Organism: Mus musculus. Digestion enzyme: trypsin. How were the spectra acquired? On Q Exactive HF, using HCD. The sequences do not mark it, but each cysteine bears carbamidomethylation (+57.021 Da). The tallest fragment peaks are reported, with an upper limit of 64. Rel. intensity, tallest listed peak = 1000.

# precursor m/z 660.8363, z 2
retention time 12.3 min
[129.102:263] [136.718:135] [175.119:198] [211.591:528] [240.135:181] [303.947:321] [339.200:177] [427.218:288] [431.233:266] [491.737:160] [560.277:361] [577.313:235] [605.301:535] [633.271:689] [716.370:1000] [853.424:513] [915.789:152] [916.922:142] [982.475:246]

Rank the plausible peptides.
(-17.03)-QKVEHGVEGAQR (very high)

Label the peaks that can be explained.
175.119 y1; 431.233 y4; 560.277 y5; 716.370 y7; 853.424 y8; 427.218 y8²⁺; 982.475 y9; 491.737 y9²⁺; 240.135 b2; 339.200 b3; 605.301 b5

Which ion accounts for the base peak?
m/z 716.370 is y7: the last 7 residues (GVEGAQR), charge 1+.

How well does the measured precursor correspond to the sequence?
The mass error is -0.1 ppm, as the calculated m/z is 660.8364.